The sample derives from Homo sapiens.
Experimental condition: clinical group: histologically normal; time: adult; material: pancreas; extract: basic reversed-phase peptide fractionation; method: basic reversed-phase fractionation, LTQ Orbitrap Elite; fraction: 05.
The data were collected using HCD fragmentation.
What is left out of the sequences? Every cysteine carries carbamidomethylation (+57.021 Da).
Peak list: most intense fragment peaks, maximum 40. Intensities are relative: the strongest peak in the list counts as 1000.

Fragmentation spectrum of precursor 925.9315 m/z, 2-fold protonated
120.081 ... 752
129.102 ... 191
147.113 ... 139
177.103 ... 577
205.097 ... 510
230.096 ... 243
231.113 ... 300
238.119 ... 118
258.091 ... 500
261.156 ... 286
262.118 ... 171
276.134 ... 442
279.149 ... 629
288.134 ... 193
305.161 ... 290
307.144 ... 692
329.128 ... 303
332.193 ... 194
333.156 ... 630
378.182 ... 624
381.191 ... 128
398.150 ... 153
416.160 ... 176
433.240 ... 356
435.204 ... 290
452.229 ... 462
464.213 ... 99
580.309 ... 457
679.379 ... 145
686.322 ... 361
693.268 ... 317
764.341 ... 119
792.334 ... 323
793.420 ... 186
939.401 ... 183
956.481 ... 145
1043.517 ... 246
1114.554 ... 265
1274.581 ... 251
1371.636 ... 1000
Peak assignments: {"y1 +K": 147.113, "y2 +N": 261.156, "y3 +A": 332.193, "y4 +T": 433.240, "y5 +F": 580.309, "y6 +V": 679.379, "y7 +N": 793.420, "y8 +Y": 956.481, "y9 +S": 1043.517, "y10 +A": 1114.554, "y11 +C": 1274.581, "y12 +P": 1371.636, "y12^2": 686.322, "b2 +GF": 205.097, "b3 +A": 276.134, "b4 +G": 333.156, "y1-18": 129.102, "a2": 177.103, "a4": 305.161, "int PC-28": 230.096, "int PC": 258.091, "int PCA": 329.128, "int PCAS": 416.160, "int SYNV": 464.213, "int PCASYN": 693.268, "immonium F": 120.081}
Possible peptides:
- GFAGFPCASYNVFTANK, probability 99%
Precursor error: +1.5 ppm
Explained intensity: 67%
Protein: Pancreatic triacylglycerol lipase (PNLIP, P16233)
Residues the ladder does not order: G1-F2